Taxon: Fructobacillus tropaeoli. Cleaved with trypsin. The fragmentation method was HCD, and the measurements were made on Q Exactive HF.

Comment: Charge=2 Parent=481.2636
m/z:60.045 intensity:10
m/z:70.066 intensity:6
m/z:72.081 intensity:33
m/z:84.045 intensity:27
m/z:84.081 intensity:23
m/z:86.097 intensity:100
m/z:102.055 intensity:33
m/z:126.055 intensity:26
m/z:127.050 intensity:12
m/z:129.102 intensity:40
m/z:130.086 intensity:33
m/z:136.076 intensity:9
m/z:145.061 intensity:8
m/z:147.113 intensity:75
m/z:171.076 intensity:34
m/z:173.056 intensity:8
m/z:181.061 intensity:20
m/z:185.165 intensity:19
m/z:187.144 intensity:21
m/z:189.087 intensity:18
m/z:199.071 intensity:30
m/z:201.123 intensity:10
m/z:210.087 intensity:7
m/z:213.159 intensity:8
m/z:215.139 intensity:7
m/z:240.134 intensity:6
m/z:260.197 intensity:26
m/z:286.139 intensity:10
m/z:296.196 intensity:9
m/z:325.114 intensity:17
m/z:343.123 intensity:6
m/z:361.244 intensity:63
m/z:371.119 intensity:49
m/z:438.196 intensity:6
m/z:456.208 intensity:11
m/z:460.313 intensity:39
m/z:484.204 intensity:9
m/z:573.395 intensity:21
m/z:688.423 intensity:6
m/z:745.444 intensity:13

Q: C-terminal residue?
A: K, lysine.

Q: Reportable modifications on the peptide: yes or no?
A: No, none to report.

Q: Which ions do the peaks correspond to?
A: [(60.045, "S immonium"), (72.081, "V immonium"), (84.045, "E-18 immonium"), (84.081, "K-17 immonium"), (86.097, "L/I immonium"), (102.055, "a1"), (127.050, "int. SG-18"), (129.102, "y1-18"), (130.086, "y1-17"), (145.061, "int. SG"), (147.113, "y1"), (173.056, "int. GD"), (185.165, "int. LV-28"), (187.144, "int. TI-28"), (189.087, "a2"), (199.071, "b2-18"), (201.123, "int. VT"), (213.159, "int. LV"), (215.139, "int. TI"), (260.197, "y2"), (286.139, "int. GDL"), (361.244, "y3"), (371.119, "b4-18"), (460.313, "y4"), (484.204, "b5-18"), (573.395, "y5"), (688.423, "y6"), (745.444, "y7")]

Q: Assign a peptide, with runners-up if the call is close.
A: ESGDLVTIK
Probability correct: 99%

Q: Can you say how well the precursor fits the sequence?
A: With a calculated m/z of 481.2637, the error comes to -0.1 ppm.

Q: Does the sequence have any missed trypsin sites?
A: Zero.

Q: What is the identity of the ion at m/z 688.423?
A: m/z 688.423, ion y6, the last 6 residues (DLVTIK), charge 1+.